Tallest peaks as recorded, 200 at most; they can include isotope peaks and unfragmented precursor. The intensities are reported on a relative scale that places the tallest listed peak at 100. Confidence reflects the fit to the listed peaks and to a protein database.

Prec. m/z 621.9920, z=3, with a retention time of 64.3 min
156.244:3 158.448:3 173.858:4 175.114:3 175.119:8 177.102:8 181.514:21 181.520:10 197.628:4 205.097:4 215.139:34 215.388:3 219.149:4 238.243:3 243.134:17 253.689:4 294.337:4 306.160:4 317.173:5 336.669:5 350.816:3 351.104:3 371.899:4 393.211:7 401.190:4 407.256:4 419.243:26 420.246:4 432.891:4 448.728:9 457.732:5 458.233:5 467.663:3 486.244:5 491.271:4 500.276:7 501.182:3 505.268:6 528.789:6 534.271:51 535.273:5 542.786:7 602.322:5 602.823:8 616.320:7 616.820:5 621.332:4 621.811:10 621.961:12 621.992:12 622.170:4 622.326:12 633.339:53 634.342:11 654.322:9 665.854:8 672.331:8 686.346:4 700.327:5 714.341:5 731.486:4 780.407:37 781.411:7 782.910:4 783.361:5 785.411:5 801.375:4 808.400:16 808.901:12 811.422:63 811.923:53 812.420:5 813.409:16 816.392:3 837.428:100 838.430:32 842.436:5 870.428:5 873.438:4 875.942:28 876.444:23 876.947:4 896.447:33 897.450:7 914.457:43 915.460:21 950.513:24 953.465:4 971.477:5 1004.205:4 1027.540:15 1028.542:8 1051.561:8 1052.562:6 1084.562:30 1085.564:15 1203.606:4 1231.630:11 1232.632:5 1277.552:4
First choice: LEGEREVTLGFVDLMR
Confidence in the match: 99%
Modified residues: none
Formula: C81H134N22O26S
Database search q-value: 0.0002
Protein: Ribulose bisphosphate carboxylase large chain (rbcL, P00877)
Taxon: Chlamydomonas reinhardtii
Order taken from the database: E4-E6
What each peak is: 175.119 y1 | 177.102 GF-28 internal | 205.097 GF internal | 215.139 a2 | 243.134 b2 | 306.160 y2 | 317.173 y5^2+ | 419.243 y3 | 420.246 y3 iso1 | 448.728 b8-18^2+ | 457.732 b8^2+ | 458.233 b8^2+ iso1 | 505.268 b9-18^2+ | 534.271 y4 | 535.273 y4 iso1 | 542.786 b10^2+ | 616.320 b11^2+ | 616.820 b11^2+ iso1 | 621.992 p^3+ | 622.326 p^3+ iso1 | 633.339 y5 | 634.342 y5 iso1 | 665.854 b12^2+ | 686.346 a6 | 714.341 b6 | 780.407 y6 | 781.411 y6 iso1 | 782.910 y13^2+ | 785.411 a7 | 811.422 y14^2+ | 811.923 y14^2+ iso1 | 812.420 y14^2+ iso2 | 813.409 b7 | 837.428 y7 | 838.430 y7 iso1 | 875.942 y15^2+ | 876.444 y15^2+ iso1 | 876.947 y15^2+ iso2 | 896.447 b8-18 | 897.450 b8-18 iso1 | 914.457 b8 | 915.460 b8 iso1 | 950.513 y8 | 1027.540 b9 | 1028.542 b9 iso1 | 1051.561 y9 | 1052.562 y9 iso1 | 1084.562 b10 | 1085.564 b10 iso1 | 1231.630 b11 | 1232.632 b11 iso1

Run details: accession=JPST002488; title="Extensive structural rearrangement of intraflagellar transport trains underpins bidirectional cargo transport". This one is from Chlamydomonas reinhardtii. Experimental condition: strain: CC-4422 (dhc1b-3, mt+); genotype: dhc1b-3 temperature-sensitive dynein-2 heavy chain mutant; material: cilia; treatment: 34 °C for 10 hours, in situ DSSO cross-linking; medium: Tris-acetate-phosphate (TAP); extract: DSSO cross-linked peptides, size exclusion chromatography fraction; fraction: SEC C4. The proteins underwent trypsin digestion. Instrument = Orbitrap Eclipse.